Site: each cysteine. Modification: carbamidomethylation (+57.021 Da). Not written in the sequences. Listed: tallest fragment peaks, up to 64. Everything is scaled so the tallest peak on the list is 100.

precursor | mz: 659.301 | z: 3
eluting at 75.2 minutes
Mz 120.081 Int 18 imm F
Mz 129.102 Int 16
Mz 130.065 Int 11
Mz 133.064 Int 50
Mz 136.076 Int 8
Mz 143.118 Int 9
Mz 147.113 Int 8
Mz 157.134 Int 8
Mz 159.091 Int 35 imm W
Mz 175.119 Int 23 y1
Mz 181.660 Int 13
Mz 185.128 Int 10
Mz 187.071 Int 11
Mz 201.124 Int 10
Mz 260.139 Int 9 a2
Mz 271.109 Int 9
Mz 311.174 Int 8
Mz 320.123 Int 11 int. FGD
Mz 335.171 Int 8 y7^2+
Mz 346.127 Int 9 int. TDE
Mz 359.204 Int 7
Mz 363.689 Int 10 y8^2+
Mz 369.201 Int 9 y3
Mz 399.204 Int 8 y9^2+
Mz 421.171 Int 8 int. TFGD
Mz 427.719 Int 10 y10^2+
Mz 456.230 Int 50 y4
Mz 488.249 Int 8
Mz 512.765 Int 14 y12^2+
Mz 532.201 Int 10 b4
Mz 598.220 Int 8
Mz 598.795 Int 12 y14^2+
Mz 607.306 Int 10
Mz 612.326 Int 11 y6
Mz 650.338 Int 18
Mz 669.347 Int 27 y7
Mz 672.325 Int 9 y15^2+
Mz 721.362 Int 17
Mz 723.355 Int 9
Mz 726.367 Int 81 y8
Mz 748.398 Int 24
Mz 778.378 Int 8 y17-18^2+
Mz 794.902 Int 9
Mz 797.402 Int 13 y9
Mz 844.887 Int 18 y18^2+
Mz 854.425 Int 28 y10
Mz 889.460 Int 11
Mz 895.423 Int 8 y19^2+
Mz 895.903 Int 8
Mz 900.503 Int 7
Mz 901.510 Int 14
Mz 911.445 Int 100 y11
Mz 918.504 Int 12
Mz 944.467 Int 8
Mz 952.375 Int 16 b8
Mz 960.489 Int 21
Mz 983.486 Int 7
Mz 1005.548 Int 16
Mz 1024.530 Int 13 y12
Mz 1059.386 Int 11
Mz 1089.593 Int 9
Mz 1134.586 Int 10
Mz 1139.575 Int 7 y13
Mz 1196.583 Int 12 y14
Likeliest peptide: WTDETFGDIGGAGGGVSGHR
Posterior probability: 99%
PTMs: none
Monoisotopic mass: 1974.8820 Da
Bond coverage: 16 of 19
Protein: Adenosine 5'-phosphosulfate reductase (cysH, P9WIK3)
Protein positions: 35-54
Observed mass: 1974.881 Da
Residues whose order the peaks leave open: D3-E4, G15-V16, G18-H19
Probably co-isolated: IAESGIFIEPSR, charge 2, m/z 659.85; its peaks: 185.13 [b2], 359.20 [y3], 488.25 [y4], 748.40 [y6], 918.50 [y8], 1134.59 [y10]

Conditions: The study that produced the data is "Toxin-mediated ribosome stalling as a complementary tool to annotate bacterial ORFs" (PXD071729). Sampled organism(s): Mycobacterium tuberculosis H37Rv. Digestion was done with trypsin. Mass spectrometer: Orbitrap Eclipse.